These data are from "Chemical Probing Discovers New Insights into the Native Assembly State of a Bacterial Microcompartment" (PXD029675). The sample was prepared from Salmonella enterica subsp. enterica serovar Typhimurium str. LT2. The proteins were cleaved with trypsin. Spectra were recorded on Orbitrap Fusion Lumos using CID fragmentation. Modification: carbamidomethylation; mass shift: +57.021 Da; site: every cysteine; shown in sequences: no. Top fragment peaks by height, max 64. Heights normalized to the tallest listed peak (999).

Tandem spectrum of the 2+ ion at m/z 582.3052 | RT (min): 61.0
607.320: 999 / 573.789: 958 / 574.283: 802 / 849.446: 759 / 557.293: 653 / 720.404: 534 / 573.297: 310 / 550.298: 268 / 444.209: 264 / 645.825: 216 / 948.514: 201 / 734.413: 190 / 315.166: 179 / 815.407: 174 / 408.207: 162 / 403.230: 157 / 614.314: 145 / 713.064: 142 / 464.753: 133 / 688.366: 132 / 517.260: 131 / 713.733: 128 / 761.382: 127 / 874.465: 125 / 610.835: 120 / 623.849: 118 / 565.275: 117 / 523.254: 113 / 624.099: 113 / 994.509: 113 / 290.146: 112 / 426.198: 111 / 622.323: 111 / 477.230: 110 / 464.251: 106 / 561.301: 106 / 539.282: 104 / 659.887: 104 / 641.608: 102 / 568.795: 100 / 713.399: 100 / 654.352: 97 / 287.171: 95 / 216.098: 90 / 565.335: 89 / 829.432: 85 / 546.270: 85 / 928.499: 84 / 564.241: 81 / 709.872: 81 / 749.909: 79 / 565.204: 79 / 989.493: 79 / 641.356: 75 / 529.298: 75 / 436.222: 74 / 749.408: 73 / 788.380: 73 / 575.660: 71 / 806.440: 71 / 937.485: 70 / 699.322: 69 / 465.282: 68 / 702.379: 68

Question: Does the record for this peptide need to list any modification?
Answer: No modifications to list.

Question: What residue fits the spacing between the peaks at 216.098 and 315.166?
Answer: A residue mass of 99.068, that of valine (V), matches the observed gap of 99.068.

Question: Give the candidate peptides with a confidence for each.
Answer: {"SGAVEIGFLDR": "99%"}

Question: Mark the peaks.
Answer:
b3: 216.098
a4: 287.171
y2: 290.146
b4: 315.166
y3: 403.230
b5-H2O: 426.198
b5: 444.209
a6: 529.298
b6-H2O: 539.282
y4: 550.298
b6: 557.293
prec-H2O 2+: 573.297
prec-NH3 2+: 573.789
y5: 607.320
b7: 614.314
y6: 720.404
b8: 761.382
y7: 849.446
b9: 874.465
y8: 948.514
b10: 989.493